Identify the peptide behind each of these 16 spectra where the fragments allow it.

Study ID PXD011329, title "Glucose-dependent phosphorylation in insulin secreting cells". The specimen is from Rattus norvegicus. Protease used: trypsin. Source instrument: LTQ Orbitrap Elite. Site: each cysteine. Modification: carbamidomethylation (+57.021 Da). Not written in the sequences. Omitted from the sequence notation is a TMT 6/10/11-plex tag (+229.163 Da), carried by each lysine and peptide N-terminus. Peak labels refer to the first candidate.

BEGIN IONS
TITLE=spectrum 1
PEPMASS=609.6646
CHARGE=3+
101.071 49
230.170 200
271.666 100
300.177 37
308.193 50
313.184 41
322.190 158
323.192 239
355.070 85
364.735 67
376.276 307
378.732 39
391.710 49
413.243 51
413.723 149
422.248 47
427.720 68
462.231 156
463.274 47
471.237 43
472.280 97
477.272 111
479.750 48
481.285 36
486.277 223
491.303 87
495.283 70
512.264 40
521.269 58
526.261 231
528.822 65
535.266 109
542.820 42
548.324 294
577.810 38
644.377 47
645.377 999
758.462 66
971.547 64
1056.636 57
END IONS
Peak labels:
mz,ion
101.071,imm Q
230.170,whole tag
271.666,b3-H3PO4++
322.190,b4-H3PO4++
323.192,y4++
376.276,y1
378.732,b5-H3PO4++
422.248,b6-H3PO4++
427.720,b5++
462.231,b6-H2O++
471.237,b6++
486.277,b7-H3PO4++
491.303,y2
526.261,b7-H2O++
535.266,b7++
542.820,b8-H3PO4++
548.324,y3
645.377,y4
758.462,y5
971.547,b7-H3PO4
Top hit: RSS(ph)TLSQLPGDK (tentative, 60%) or RS(ph)STLSQLPGDK (speculative, 30%)
Same sequence; the site is what is uncertain.

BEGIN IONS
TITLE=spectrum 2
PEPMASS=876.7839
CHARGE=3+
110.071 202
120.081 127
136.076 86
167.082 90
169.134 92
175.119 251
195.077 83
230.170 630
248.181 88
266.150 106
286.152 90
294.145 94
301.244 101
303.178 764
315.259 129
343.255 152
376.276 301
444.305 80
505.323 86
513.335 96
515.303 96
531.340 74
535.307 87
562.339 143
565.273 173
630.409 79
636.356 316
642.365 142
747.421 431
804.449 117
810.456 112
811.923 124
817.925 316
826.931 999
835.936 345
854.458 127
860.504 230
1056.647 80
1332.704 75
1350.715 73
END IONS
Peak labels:
mz,ion
120.081,imm F
230.170,whole tag
376.276,y1
505.323,y2
535.307,b3
562.339,y3
636.356,b4
747.421,y5
804.449,b6
860.504,y6
Top hit: SAFTPATATGSS(ph)PSPVLGQGEK (speculative, 30%) or SAFTPAT(ph)ATGSSPSPVLGQGEK (speculative, 25%) or SAFTPATATGSSPS(ph)PVLGQGEK (speculative, 20%) or SAFTPATATGS(ph)SPSPVLGQGEK (speculative, 10%)
Same sequence; the site is what is uncertain.

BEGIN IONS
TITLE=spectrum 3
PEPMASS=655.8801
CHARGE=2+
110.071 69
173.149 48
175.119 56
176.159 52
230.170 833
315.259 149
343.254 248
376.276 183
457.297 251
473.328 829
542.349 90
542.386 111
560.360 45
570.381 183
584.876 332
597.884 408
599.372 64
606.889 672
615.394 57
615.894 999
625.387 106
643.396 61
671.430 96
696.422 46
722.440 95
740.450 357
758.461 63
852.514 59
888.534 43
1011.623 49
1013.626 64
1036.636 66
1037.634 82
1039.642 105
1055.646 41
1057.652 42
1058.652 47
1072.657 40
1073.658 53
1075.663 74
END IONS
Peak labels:
mz,ion
230.170,whole tag
315.259,a1
343.254,b1
376.276,y1
457.297,b2
473.328,y2
542.349,y3-H3PO4
542.386,a3
570.381,b3
606.889,precursor-H3PO4++
643.396,y4-H3PO4
671.430,b4
740.450,b5-H3PO4
Top hit: LNLTS(ph)PK (good, 95%)

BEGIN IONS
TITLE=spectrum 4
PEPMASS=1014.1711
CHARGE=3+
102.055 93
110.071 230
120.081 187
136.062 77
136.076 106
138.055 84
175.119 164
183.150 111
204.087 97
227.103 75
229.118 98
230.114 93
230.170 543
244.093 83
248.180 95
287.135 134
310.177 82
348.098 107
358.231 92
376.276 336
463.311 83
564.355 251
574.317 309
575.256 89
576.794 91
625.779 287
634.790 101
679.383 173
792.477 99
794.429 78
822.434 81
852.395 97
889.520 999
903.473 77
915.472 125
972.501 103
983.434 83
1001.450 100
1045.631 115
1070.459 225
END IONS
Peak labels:
mz,ion
120.081,imm F
229.118,int(LD)
230.114,int(TQ)
230.170,whole tag
287.135,int(TQG)
358.231,b1
376.276,y1
463.311,y2
564.355,y3
574.317,b3-H3PO4
679.383,y4
792.477,y5
852.395,b5-H2O
889.520,y6
903.473,b6-H3PO4
983.434,b6-H2O
1001.450,b6
1070.459,b7-H3PO4
Top hit: QFS(ph)PTMS(ph)PTLSSITQGVPLDTSK (good, 85%)

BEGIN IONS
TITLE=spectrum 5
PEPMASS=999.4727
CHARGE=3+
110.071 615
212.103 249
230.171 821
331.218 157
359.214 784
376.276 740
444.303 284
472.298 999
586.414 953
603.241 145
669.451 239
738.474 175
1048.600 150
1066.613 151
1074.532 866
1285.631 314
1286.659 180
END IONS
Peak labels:
mz,ion
110.071,imm H
212.103,int(PN)
230.171,whole tag
331.218,a1
359.214,b1
376.276,y1
444.303,a2
472.298,b2
586.414,y3
603.241,int(PFNED)
669.451,y4-H3PO4
1074.532,b7
1285.631,b9
Top hit: EIPFNEDPNPNTHS(ph)SGPST(ph)PLK (speculative, 25%) or EIPFNEDPNPNTHSSGPS(ph)T(ph)PLK (speculative, 25%) or EIPFNEDPNPNTHSS(ph)GPST(ph)PLK (speculative, 20%) or EIPFNEDPNPNT(ph)HSSGPST(ph)PLK (speculative, 10%)
Same sequence; the site is what is uncertain.

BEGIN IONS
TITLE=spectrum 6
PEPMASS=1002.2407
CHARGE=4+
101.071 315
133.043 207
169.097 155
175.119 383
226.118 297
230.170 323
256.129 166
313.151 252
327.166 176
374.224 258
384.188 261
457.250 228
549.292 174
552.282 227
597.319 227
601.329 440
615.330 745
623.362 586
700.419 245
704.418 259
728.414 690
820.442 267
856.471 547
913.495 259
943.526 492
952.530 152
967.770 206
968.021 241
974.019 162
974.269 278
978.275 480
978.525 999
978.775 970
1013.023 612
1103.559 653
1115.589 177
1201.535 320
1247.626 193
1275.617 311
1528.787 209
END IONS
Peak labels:
mz,ion
101.071,imm Q
133.043,imm C(cam)
169.097,int(PA)
175.119,y1
226.118,int(PQ)
230.170,whole tag
256.129,int(PGT)
313.151,int(PSQ)
327.166,int(PAAS)
374.224,b2
384.188,int(PGTQ)
552.282,y10-H3PO4++
597.319,b5-H2O
615.330,b5
623.362,y5
700.419,a6
728.414,b6
820.442,y7-H3PO4
856.471,b7
913.495,b8
1103.559,y10-H3PO4
1115.589,b10
1201.535,y10
1247.626,a11
1275.617,b11
1528.787,y14-H3PO4
Top hit: GSPGSIQGTTCPGTQLGPQPAASPSQLPADQS(ph)PHTLR (good, 90%)

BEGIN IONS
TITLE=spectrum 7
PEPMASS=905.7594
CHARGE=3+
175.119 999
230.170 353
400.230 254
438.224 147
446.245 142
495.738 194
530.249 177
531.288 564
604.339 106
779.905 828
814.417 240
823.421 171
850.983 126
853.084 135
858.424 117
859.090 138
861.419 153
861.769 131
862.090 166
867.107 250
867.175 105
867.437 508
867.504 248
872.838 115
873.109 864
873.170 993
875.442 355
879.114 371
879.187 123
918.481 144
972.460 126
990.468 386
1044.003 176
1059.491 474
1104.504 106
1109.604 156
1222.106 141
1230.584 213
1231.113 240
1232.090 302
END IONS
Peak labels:
mz,ion
175.119,y1
230.170,whole tag
438.224,b6++
446.245,b2
495.738,b7++
530.249,b8-H3PO4++
531.288,y4
779.905,y11++
875.442,b6
972.460,b7-H2O
990.468,b7
1044.003,b15-H3PO4++
1059.491,b8-H3PO4
Top hit: TDRGTDDS(ph)PKNSQEDLQDR (good, 90%)

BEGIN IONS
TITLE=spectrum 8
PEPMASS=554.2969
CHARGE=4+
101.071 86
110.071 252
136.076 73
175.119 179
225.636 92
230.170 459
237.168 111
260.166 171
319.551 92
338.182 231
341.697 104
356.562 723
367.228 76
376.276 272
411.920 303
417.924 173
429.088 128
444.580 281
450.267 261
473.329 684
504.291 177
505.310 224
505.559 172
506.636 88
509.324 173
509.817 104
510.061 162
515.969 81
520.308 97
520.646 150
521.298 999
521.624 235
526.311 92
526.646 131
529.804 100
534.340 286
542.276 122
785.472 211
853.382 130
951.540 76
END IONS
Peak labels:
mz,ion
101.071,imm Q
230.170,whole tag
237.168,y2++
376.276,y1
473.329,y2
529.804,precursor-H3PO4++++
534.340,b6-H3PO4++
785.472,y5
951.540,y7-H3PO4
Top hit: GRPSKT(ph)PS(ph)PSQPK (fair, 70%) or GRPS(ph)KTPS(ph)PSQPK (speculative, 20%)
Same sequence; the site is what is uncertain.

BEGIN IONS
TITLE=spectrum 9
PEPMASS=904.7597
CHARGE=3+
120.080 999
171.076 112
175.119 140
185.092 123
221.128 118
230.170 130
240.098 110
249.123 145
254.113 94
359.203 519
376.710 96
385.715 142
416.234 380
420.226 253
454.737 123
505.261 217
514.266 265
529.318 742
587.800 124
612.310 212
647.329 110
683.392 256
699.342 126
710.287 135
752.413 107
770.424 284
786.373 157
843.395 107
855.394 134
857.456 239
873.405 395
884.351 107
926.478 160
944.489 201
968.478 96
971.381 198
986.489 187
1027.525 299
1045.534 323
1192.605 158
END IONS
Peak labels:
mz,ion
120.080,imm F
175.119,y1
185.092,int(SP)
221.128,int(TF-CO)
230.170,whole tag
249.123,int(TF)
359.203,y3
416.234,b2
529.318,b3
612.310,y6-H3PO4
683.392,b5
699.342,y7-H3PO4
710.287,y6
752.413,b6-H2O
770.424,b6
786.373,y8-H3PO4
857.456,b7
873.405,y9-H3PO4
884.351,y8
926.478,b8-H2O
944.489,b8
971.381,y9
986.489,y10-H3PO4
1027.525,b9-H2O
1045.534,b9
1192.605,b10
Top hit: ADLPGSSSTFTTSFISSSPSS(ph)PSR (good, 90%) or ADLPGSSSTFTTSFISSSPS(ph)SPSR (speculative, 5%)
Same sequence; the site is what is uncertain.

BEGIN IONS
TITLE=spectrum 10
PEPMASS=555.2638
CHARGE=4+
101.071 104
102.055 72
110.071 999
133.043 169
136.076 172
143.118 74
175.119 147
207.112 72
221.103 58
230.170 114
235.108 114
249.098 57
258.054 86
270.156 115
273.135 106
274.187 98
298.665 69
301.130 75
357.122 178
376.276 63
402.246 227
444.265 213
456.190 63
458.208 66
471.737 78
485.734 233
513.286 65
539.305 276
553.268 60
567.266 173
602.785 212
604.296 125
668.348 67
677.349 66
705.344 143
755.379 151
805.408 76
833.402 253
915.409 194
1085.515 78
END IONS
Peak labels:
mz,ion
101.071,imm Q
102.055,imm E
110.071,imm H
133.043,imm C(cam)
136.076,imm Y
175.119,y1
207.112,int(YA-CO)
230.170,whole tag
235.108,int(YA)
270.156,y4++
273.135,int(HY-CO)
274.187,y2
301.130,int(HY)
402.246,y3
444.265,b2
458.208,y7++
485.734,b6++
539.305,y4
567.266,b7++
602.785,b8++
604.296,b3
668.348,y5
677.349,a4
705.344,b4
755.379,y6
805.408,a5
833.402,b5
915.409,y7
1085.515,y9
Top hit: VDCTQHYAVCSEHQVR (firm, 99%)

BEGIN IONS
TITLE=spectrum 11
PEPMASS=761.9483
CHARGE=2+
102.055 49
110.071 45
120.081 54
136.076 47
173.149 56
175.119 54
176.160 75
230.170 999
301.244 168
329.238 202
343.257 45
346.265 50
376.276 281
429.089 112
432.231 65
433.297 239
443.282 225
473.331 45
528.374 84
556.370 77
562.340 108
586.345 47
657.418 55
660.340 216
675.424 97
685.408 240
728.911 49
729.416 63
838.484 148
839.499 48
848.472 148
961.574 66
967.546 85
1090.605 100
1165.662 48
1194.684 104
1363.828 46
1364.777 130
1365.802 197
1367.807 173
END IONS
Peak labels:
mz,ion
102.055,imm E
136.076,imm Y
230.170,whole tag
301.244,a1
329.238,b1
376.276,y1
433.297,y2
443.282,b2
528.374,a3
556.370,b3
562.340,y3
657.418,y4-H2O
675.424,y4
685.408,b4
838.484,y5
848.472,b5
1090.605,b7
Top hit: VNLEYLEGK (firm, 99%)

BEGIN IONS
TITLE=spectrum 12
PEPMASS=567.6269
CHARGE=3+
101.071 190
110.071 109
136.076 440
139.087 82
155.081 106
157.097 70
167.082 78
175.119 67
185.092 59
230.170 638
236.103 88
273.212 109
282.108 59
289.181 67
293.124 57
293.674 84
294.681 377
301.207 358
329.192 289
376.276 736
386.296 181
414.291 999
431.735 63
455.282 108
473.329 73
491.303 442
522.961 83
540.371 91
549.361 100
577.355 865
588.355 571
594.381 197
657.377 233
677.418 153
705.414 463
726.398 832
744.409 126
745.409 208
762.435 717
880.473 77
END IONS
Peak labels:
mz,ion
101.071,imm Q
136.076,imm Y
155.081,int(GP)
157.097,int(PS-CO)
167.082,int(PS-H2O)
185.092,int(PS)
230.170,whole tag
273.212,a1
294.681,y3++
301.207,b1
329.192,y4-H3PO4++
376.276,y1
386.296,a2
414.291,b2
491.303,y2
549.361,a3
577.355,b3
588.355,y3
657.377,y4-H3PO4
677.418,a4
705.414,b4
744.409,y5-H3PO4
745.409,b5-NH3
762.435,b5
Top hit: AIYQGPSS(ph)PDK (firm, 98%)

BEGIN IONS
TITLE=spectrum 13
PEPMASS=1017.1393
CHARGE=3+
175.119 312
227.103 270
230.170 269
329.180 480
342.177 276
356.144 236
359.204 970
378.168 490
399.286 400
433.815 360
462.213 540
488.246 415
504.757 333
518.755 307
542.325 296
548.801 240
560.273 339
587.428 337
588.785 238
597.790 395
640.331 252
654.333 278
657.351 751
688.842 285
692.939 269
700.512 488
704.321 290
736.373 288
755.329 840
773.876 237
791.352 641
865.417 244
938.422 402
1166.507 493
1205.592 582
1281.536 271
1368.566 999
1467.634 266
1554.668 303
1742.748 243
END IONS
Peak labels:
mz,ion
175.119,y1
227.103,int(EP)
230.170,whole tag
329.180,b4-H3PO4++
342.177,y3-NH3
356.144,int(EEP)
359.204,y3
378.168,b4++
462.213,b6++
488.246,y4
518.755,b7++
542.325,b3-H3PO4
548.801,b9-H3PO4++
560.273,b8-H2O++
588.785,b9-H2O++
597.790,b9++
654.333,b10++
657.351,b4-H3PO4
688.842,b11-H2O++
704.321,y6
755.329,b4
791.352,y7
938.422,y8
1166.507,y10
1281.536,y11
1368.566,y12
1467.634,y13
1554.668,y14
1742.748,y16
Top hit: RS(ph)SDPALTGLSTSVSDNNFSSEEPSR (tentative, 60%) or RSS(ph)DPALTGLSTSVSDNNFSSEEPSR (speculative, 35%)
Same sequence; the site is what is uncertain.

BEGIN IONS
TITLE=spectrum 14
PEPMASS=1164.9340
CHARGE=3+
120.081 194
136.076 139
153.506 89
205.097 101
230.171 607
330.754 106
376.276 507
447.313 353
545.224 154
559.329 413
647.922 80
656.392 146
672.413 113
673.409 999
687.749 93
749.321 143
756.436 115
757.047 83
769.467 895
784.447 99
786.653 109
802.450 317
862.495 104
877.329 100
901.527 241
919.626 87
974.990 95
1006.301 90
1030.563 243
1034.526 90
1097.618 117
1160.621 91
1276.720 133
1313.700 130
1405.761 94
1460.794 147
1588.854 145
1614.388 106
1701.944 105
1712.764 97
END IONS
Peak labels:
mz,ion
120.081,imm F
205.097,int(FG)
230.171,whole tag
376.276,y1
447.313,y2
545.224,int(PSSGTD)
559.329,b3
656.392,b4
673.409,y4
769.467,b5
784.447,y5-H2O
802.450,y5
901.527,y6
1030.563,y7
1097.618,b9
1405.761,y10
Top hit: SLEPLPSSGTDFGALGEEAEFVEVEPEAK (good, 90%)

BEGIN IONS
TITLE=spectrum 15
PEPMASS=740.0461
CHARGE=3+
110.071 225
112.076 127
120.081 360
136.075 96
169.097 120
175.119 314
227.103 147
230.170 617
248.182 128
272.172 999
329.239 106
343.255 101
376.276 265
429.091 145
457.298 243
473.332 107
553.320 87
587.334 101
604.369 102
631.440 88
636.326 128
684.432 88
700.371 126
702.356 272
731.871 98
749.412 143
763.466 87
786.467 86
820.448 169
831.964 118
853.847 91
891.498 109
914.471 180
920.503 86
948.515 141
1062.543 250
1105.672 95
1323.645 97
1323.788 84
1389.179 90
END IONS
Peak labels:
mz,ion
120.081,imm F
175.119,y1
227.103,int(EP)
230.170,whole tag
272.172,y2
329.239,b1
457.298,b2
587.334,b3-NH3
604.369,b3
820.448,b5
914.471,y8
920.503,a7
948.515,b7
1062.543,b8
Top hit: VQFTDAGNLEPETSLDPR (firm, 99%)

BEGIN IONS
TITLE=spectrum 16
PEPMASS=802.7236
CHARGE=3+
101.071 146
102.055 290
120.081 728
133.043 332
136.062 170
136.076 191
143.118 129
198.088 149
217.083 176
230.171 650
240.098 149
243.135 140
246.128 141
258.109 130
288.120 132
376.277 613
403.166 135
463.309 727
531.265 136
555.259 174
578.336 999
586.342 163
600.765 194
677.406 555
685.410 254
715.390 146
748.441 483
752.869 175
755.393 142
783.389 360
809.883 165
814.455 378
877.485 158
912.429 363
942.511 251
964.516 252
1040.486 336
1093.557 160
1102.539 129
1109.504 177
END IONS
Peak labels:
mz,ion
101.071,imm Q
102.055,imm E
133.043,imm C(cam)
217.083,int(ES)
230.171,whole tag
240.098,int(EQ-H2O)
243.135,int(LE)
258.109,int(EQ)
288.120,int(SEA)
376.277,y1
403.166,int(CLE)
463.309,y2
578.336,y3
586.342,b4-H3PO4
677.406,y4
685.410,b5-H3PO4
748.441,y5
755.393,a5
783.389,b5
814.455,b6-H3PO4
877.485,y6
912.429,b6
942.511,b7-H3PO4
964.516,y7
1040.486,b7
1093.557,y8
1102.539,b8-H3PO4
Top hit: SLS(ph)SVEQCLESEAVDSK (tentative, 50%) or SLSS(ph)VEQCLESEAVDSK (tentative, 40%) or S(ph)LSSVEQCLESEAVDSK (speculative, 5%)
Same sequence; the site is what is uncertain.